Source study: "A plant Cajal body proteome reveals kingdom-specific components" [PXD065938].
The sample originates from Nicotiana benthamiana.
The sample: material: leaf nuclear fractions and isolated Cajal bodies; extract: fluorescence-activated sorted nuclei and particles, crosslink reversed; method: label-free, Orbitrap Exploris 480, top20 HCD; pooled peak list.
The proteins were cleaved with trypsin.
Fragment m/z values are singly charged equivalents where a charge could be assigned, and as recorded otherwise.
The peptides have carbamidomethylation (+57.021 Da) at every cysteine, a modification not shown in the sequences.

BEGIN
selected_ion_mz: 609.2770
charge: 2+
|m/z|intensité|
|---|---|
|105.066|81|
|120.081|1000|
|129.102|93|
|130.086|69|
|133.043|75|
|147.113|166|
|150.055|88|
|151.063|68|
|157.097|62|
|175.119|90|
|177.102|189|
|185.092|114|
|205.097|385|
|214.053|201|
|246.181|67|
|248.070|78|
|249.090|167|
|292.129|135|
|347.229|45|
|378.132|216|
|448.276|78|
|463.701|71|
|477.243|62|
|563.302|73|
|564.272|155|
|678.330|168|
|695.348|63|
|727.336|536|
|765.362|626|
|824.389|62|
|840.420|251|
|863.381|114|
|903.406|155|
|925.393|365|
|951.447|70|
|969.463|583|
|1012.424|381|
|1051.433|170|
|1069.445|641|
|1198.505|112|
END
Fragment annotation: 175.119 (y1 +R); 477.243 (y4 +NST); 564.272 (y5 +S); 727.336 (y6 +Y); 840.420 (y7 +I); 969.463 (y8 +E); 249.090 (b2 +TM[+15.9949]); 378.132 (b3 +E); 951.447 (y8-H2O); 185.092 (b2-CH4SO)
Match: TM[+15.9949]EIYSNSTR
Estimated confidence: confident, 99%
Modified residues: oxidation on M2
Chemical formula: C49H80N14O20S
Explained intensity: 28%
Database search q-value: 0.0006